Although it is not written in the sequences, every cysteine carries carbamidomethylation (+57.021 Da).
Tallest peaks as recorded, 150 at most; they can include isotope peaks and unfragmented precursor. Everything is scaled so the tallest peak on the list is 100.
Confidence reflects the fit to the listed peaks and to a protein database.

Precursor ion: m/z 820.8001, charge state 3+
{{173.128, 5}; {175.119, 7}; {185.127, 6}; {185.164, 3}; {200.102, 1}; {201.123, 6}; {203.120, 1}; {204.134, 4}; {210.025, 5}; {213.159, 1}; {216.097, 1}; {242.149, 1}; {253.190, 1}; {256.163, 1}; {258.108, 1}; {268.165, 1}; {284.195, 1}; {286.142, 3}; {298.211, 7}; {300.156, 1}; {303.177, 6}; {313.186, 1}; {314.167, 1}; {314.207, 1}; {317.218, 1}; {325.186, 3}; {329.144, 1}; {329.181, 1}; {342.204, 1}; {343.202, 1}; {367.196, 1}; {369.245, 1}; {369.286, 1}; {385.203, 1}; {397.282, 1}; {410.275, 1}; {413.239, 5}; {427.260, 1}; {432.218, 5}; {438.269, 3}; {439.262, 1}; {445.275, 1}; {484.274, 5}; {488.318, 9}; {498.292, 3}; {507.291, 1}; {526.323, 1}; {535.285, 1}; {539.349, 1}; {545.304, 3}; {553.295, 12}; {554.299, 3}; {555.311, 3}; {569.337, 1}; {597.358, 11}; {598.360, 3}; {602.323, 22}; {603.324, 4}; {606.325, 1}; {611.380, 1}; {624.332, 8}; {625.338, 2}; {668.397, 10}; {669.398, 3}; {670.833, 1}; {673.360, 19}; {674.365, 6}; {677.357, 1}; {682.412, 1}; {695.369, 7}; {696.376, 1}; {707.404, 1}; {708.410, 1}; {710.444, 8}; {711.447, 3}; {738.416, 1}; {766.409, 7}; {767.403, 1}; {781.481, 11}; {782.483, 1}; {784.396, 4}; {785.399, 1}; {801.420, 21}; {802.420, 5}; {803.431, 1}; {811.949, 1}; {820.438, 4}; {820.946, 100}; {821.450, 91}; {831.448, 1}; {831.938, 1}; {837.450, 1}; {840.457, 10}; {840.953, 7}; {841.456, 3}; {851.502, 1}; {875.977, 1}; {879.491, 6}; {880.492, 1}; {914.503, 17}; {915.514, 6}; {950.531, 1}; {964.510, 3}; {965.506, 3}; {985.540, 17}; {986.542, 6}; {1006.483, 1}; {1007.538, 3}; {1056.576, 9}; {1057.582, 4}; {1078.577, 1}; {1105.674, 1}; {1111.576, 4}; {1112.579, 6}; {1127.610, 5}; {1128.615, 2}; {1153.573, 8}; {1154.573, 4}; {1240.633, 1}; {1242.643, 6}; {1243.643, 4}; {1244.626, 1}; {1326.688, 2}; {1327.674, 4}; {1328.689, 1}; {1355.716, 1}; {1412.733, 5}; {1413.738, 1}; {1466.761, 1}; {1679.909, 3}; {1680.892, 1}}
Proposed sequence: IALVEALAPGLGLDAAALQAGLEQR - 50%; else LALVEALAPGLGLDAAALQAGLEQR - 50%
Fragment matches (first sequence):
- y5, 602.323
- y7, 801.420
- y6, 673.360
- y9, 985.540
- y8, 914.503
- int(PGLGLD), 553.295
- b6, 597.358
- b8, 781.481
- y17++, 840.457
- y10, 1056.576
- b7, 710.444
- y17++ isotope, 840.953
- b3, 298.211
- y1, 175.119
- y2, 303.177
- y12, 1242.643
- y8 isotope, 915.514
- y9 isotope, 986.542
- y6 isotope, 674.365
- b2, 185.127
- y11, 1127.610
- y14, 1412.733
- y3, 432.218
- y7 isotope, 802.420
- int(ALVE), 413.239
- y9-H2O++, 484.274
- y7-NH3, 784.396
- y10 isotope, 1057.582
- y5 isotope, 603.324
- y12 isotope, 1243.643
- y4, 545.304
- y17++ 2nd isotope, 841.456
- y17, 1679.909
- b6 isotope, 598.360
- int(PGLGL), 438.269
- y11-H2O++, 555.311
- b7 isotope, 711.447
- int(PGLG), 325.186
- int(PGLGLD) isotope, 554.299
- int(LV-CO), 185.164
- y11 isotope, 1128.615
- y17-NH3++, 831.938
- b8 isotope, 782.483
- int(LVE), 342.204
- int(PGL), 268.165
- b5, 526.323
- b4, 397.282
- y14 isotope, 1413.738
- b12, 1105.674
- a4, 369.286
- int(LQ), 242.149
- y17-H2O++, 831.448
- int(ALQ), 313.186
- y13, 1355.716
- y7 2nd isotope, 803.431
- int(ALV), 284.195
- int(ALA), 256.163
- int(DAAA), 329.144
- int(LV), 213.159
- y7-NH3 isotope, 785.399
- int(EQ), 258.108
- y18++, 875.977
- int(VEA), 300.156
- int(QA), 200.102

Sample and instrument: Sample origin: Pseudomonas aeruginosa PAO1. The sample: strain: PAO1; material: cell lysate; medium: iron-starvation medium. The proteins underwent trypsin digestion. What were the spectra measured on? Q Exactive.